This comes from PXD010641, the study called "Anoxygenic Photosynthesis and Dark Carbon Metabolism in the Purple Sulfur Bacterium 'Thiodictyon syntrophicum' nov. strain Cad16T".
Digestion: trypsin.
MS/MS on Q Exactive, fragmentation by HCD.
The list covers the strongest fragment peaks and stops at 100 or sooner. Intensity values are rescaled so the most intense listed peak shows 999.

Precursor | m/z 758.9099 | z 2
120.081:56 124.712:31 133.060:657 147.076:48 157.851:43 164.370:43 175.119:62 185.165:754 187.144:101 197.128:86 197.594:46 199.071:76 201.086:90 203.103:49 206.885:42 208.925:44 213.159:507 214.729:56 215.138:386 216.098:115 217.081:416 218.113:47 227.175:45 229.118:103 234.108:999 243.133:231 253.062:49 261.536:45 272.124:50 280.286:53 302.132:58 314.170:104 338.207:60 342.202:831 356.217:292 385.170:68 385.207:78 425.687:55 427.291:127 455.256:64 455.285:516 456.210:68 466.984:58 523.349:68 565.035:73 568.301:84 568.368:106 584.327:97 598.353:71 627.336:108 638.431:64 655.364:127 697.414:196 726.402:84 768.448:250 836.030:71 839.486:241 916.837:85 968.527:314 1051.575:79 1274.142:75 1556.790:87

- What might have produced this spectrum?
  IVELLEAAETTLTN (firm, 99%)

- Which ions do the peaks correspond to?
    133.060 y1
  185.165 a2
  187.144 internal TL-CO
  197.128 internal TL-H2O
  201.086 internal EA
  203.103 internal TT
  213.159 b2
  215.138 internal TL
  216.098 y2-H2O
  217.081 y2-NH3
  227.175 internal LL
  229.118 internal VE
  234.108 y2
  243.133 internal EL
  272.124 internal EAA
  302.132 internal AET
  314.170 internal LEA
  338.207 internal ELL-H2O
  342.202 b3
  356.217 internal ELL
  385.207 internal LEAA
  427.291 a4
  455.285 b4
  568.368 b5
  697.414 b6
  768.448 b7
  839.486 b8
  968.527 b9

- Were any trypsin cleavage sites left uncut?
  No missed cleavages.